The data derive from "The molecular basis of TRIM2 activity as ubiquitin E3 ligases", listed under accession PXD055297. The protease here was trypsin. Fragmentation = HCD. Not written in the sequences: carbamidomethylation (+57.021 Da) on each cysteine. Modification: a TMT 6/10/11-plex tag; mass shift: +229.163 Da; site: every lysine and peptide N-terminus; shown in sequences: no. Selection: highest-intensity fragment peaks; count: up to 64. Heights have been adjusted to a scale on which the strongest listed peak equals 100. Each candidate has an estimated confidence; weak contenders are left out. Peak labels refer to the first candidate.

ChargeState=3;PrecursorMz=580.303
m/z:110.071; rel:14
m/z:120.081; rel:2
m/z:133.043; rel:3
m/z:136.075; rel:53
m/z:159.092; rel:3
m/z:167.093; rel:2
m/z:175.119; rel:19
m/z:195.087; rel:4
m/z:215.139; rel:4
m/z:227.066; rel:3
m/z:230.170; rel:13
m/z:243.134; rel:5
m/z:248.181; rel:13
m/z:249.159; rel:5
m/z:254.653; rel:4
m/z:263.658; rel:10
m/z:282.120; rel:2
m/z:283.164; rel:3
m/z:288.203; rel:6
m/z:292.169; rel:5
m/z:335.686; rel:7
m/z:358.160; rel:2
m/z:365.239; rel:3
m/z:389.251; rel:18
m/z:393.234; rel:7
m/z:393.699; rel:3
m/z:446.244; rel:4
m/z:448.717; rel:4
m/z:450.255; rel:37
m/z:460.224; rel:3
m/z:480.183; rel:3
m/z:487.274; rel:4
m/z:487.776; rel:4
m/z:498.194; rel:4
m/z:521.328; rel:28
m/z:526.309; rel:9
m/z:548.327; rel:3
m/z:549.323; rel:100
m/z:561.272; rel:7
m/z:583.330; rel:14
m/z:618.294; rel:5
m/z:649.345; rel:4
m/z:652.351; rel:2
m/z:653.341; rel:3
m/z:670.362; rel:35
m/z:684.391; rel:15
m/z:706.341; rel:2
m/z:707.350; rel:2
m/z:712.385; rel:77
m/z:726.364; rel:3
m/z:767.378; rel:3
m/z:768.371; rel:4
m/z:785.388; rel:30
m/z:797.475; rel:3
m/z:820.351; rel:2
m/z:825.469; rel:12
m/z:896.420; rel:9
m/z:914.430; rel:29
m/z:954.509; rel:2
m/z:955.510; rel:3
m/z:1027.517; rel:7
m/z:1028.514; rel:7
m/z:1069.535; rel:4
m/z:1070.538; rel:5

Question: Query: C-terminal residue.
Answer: Arginine, symbol R.

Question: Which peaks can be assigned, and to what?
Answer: {"y1": 175.119, "y2": 288.203, "y3": 389.251, "y4": 526.309, "y4(2+)": 263.658, "y5": 583.330, "y5(2+)": 292.169, "y6": 670.362, "y6(2+)": 335.686, "y7": 785.388, "y8": 914.430, "y9": 1027.517, "b1": 393.234, "b2": 450.255, "b3": 549.323, "b4": 712.385, "b5": 825.469, "b6": 954.509, "b7": 1069.535, "y4-H2O(2+)": 254.653, "y5-H2O(2+)": 283.164, "y6-H2O": 652.351, "y6-NH3": 653.341, "y7-H2O": 767.378, "y8-H2O": 896.420, "y8-H2O(2+)": 448.717, "a1": 365.239, "a3": 521.328, "a4": 684.391, "a5": 797.475, "int GH-CO": 167.093, "int GH": 195.087, "int TL": 215.139, "int LE": 243.134, "int SGH": 282.120, "int LED": 358.160, "imm H": 110.071, "imm Y": 136.075, "intact tag": 230.170, "y9 M+1": 1028.514, "b7 M+1": 1070.538}

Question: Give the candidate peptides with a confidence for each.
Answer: YGVYLEDSGHTLR
Probability correct: 99%